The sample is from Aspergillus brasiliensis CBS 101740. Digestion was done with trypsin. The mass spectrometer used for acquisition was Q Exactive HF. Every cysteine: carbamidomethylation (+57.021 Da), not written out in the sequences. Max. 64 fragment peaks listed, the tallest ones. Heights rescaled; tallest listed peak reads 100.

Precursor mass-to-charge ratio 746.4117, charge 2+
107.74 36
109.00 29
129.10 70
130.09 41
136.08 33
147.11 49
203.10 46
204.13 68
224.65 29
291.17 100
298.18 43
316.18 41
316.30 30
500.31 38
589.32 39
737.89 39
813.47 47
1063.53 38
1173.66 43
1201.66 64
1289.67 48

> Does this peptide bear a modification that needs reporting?
Modifications to report: none.

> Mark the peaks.
147.11 is y1+, 204.13 is y2+, 291.17 is y3+, 203.10 is b2+, 316.18 is b3+, 813.47 is b7+, 1201.66 is b10+, 129.10 is y1-H2O+, 130.09 is y1-NH3+, 298.18 is b3-H2O+, 1173.66 is a10+, 737.89 is prec-NH3++, 136.08 is imm(Y)

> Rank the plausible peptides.
TTIIVREPYQSGK 99%

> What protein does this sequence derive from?
Fatty acid synthase subunit beta (ASPBRDRAFT_194025, A0A1L9UV02), residues 1214 to 1226.

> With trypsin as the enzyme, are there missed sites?
Missed after R6; count 1.

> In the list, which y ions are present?
y1, y2 and y3.